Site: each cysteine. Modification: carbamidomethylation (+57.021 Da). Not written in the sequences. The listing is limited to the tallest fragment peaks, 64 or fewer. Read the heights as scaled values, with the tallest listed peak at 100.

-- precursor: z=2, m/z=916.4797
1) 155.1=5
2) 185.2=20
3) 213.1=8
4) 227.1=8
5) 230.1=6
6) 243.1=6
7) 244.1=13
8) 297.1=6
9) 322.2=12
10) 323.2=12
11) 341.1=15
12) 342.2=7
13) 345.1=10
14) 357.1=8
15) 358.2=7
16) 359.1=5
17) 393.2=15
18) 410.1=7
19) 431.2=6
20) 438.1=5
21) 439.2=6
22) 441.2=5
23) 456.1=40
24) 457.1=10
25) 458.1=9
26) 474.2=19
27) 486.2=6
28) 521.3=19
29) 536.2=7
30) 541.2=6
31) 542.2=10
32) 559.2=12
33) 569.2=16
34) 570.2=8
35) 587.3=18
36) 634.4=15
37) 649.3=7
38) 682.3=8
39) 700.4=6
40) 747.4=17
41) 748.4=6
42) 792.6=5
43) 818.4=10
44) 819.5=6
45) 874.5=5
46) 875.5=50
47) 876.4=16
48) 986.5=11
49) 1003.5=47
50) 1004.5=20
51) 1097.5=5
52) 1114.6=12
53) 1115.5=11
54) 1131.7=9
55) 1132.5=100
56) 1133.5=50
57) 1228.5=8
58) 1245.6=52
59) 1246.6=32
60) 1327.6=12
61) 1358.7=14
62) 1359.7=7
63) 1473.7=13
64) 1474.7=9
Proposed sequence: ETQDLIEQGALLQAHR[+10.0083]
Match probability: 99%
Chemical formula: C71[13C]6H128N20[15N]4O27
Theoretical neutral mass: 1830.9463 Da
Explained intensity: 75%
Bonds covered: 13 of 15
Protein: Exocyst complex component 3 (EXOC3, O60645)
Position in protein: 128-143
Species: Homo sapiens
Observed mass: 1830.945 Da
Residues whose order the peaks leave open: E1-Q3
Peak identities:
| m/z | ion |
|---|---|
| 185.2 | y1 |
| 213.1 | b2-H2O |
| 322.2 | y2 |
| 341.1 | b3-H2O |
| 359.1 | b3 |
| 393.2 | y3 |
| 456.1 | b4-H2O |
| 474.2 | b4 |
| 521.3 | y4 |
| 559.2 | a5 |
| 569.2 | b5-H2O |
| 587.3 | b5 |
| 634.4 | y5 |
| 682.3 | b6-H2O |
| 700.4 | b6 |
| 747.4 | y6 |
| 748.4 | y6 M+1 |
| 818.4 | y7 |
| 819.5 | y7 M+1 |
| 875.5 | y8 |
| 876.4 | y8 M+1 |
| 986.5 | y9-NH3 or a9 |
| 1003.5 | y9 |
| 1004.5 | y9 M+1 |
| 1114.6 | y10-H2O |
| 1132.5 | y10 |
| 1133.5 | y10 M+1 |
| 1245.6 | y11 |
| 1246.6 | y11 M+1 |
| 1358.7 | y12 |
| 1359.7 | y12 M+1 |
| 1473.7 | y13 |
| 1474.7 | y13 M+1 |

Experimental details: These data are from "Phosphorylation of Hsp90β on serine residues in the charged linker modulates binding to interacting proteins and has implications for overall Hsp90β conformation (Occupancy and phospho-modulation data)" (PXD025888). This one is from Homo sapiens. Instrument = Orbitrap Fusion. MS2 resolution: low (0.5 m/z tolerance).